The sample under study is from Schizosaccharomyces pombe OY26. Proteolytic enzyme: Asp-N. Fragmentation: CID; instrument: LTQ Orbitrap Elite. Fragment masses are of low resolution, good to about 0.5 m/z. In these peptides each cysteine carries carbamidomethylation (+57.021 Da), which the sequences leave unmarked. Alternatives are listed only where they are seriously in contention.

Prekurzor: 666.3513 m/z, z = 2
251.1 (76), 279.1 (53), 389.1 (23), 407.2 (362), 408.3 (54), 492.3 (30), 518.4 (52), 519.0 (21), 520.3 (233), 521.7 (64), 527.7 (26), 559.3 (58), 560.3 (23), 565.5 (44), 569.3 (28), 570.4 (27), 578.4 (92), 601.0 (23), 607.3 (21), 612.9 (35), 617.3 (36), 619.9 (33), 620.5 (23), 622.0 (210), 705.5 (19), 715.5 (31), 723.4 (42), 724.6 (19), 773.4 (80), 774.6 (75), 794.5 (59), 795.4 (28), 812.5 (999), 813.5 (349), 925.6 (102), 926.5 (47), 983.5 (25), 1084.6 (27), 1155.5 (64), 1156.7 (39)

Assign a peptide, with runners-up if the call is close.
DYQIPRPLTASA
How sure: 99%
Could also be: nothing close

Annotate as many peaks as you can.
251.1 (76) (a2), 279.1 (53) (b2), 389.1 (23) (b3-H2O), 407.2 (362) (b3), 408.3 (54) (b3 iso1), 492.3 (30) (a4), 518.4 (52) (?), 519.0 (21) (?), 520.3 (233) (b4), 521.7 (64) (?), 527.7 (26) (?), 559.3 (58) (y6), 560.3 (23) (y6 iso1), 565.5 (44) (?), 569.3 (28) (?), 570.4 (27) (?), 578.4 (92) (b10(2+)), 601.0 (23) (?), 607.3 (21) (?), 612.9 (35) (?), 617.3 (36) (b5), 619.9 (33) (?), 620.5 (23) (?), 622.0 (210) (b11(2+)), 705.5 (19) (?), 715.5 (31) (y7), 723.4 (42) (?), 724.6 (19) (?), 773.4 (80) (b6), 774.6 (75) (?), 794.5 (59) (y8-H2O), 795.4 (28) (?), 812.5 (999) (y8), 813.5 (349) (y8 iso1), 925.6 (102) (y9), 926.5 (47) (y9 iso1), 983.5 (25) (b8), 1084.6 (27) (b9), 1155.5 (64) (b10), 1156.7 (39) (b10 iso1)

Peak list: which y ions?
y6, y7, y8 and y9.

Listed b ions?
b2, b3, b4, b5, b6, b8, b9, b10 and b11.

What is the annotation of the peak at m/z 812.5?
The peak at m/z 812.5 is the ion y8, which here means the last 8 residues (PRPLTASA), charge 1+.

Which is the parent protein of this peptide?
Putative ATP-dependent RNA helicase ste13 (ste13, Q09181), residues 422 to 433.